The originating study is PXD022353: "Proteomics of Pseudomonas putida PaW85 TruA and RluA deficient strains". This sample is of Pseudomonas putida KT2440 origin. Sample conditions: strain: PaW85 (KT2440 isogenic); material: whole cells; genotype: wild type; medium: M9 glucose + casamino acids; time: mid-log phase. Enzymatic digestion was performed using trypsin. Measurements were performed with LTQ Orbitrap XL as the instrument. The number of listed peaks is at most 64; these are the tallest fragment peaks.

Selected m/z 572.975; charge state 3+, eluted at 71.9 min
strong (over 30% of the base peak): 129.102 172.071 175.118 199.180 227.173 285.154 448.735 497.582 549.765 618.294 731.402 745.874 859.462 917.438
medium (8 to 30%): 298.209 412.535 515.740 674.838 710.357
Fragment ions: y1 +R (175.118), y8++ (448.735), y10++ +SD (549.765), y11++ +H (618.294), y12++ +L (674.838), y13++ +A (710.357), y14++ +A (745.874), y14+++ (497.582), b2 +LL (227.173), b3 +A (298.209), a2 (199.180)
Candidate peptides:
* LLAALHSDAPQGPRDR | probable, 90%
Mods: none
Calculated mass: 1715.9067 Da
Intensity explained: 67%
Cleavages seen: 7 of 15
Stretches of unproven order: S7-D8, A9-D15